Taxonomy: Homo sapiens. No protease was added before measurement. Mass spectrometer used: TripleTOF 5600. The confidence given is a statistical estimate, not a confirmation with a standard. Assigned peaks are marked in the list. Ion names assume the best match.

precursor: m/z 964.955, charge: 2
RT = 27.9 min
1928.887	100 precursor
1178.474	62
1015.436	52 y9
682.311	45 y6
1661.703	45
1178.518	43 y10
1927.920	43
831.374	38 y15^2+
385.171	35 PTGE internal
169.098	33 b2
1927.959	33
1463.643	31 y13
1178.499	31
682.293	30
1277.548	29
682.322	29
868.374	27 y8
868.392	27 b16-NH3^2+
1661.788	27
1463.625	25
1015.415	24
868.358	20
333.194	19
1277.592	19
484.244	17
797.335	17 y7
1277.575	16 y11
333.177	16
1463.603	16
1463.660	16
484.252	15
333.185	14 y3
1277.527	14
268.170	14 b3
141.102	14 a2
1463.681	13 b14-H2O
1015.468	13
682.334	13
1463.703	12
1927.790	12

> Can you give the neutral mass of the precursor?
1927.895 Da = 2 × (m/z − 1.00728).

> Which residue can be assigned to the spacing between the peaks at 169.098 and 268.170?
For a gap of 99.072, the match is valine (V), with residue mass 99.068.

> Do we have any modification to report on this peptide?
No modifications to list.

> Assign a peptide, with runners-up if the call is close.
- APVPTGEVYFADSFDRGT (0.99)

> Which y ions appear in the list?
y3, y6, y7, y8, y9, y10, y11, y13 and y15.

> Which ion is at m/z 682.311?
The peak at m/z 682.311 is the ion y6, which here means the last 6 residues (SFDRGT), charge 1+.